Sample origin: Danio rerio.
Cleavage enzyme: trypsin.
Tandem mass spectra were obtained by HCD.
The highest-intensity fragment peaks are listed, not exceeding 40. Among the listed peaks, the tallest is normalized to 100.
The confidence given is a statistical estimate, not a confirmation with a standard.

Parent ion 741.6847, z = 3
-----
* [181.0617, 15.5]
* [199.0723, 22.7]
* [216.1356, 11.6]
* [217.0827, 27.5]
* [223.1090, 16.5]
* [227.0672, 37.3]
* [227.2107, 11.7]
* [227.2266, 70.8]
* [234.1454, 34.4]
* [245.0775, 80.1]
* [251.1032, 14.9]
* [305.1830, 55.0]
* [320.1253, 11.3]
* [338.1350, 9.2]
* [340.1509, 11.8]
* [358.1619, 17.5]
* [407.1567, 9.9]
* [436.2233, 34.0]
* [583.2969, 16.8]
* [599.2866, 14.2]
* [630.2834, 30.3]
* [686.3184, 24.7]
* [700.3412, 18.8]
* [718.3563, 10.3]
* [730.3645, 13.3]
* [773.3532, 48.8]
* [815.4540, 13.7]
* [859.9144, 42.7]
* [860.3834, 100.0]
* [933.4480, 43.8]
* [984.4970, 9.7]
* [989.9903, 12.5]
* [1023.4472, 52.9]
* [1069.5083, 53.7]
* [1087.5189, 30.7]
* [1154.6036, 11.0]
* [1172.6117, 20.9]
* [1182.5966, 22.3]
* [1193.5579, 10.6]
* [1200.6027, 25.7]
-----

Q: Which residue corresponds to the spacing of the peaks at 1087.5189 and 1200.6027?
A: The difference is 113.0838, which corresponds to leucine or isoleucine (L/I), residue mass 113.0841.

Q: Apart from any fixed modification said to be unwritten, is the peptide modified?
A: Modifications to report: none.

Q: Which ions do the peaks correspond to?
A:
234.1454 y2
305.1830 y3
436.2233 y4
599.2866 y5
686.3184 y6
773.3532 y7
860.3834 y8
1023.4472 y9
1193.5579 y11
859.9144 y16^2
933.4480 y17^2
989.9903 y18^2
245.0775 b2
358.1619 b3
718.3563 b6
1087.5189 b10
1200.6027 b11
216.1356 y2-H2O
227.0672 b2-H2O
340.1509 b3-H2O
700.3412 b6-H2O
1069.5083 b10-H2O
1182.5966 b11-H2O
217.0827 a2
1172.6117 a11
223.1090 int. YS-CO
251.1032 int. YS
320.1253 int. YSS-H2O
338.1350 int. YSS

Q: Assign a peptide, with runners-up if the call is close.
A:
1. EDLFGRPSQGLYSSSYMASK (almost certain)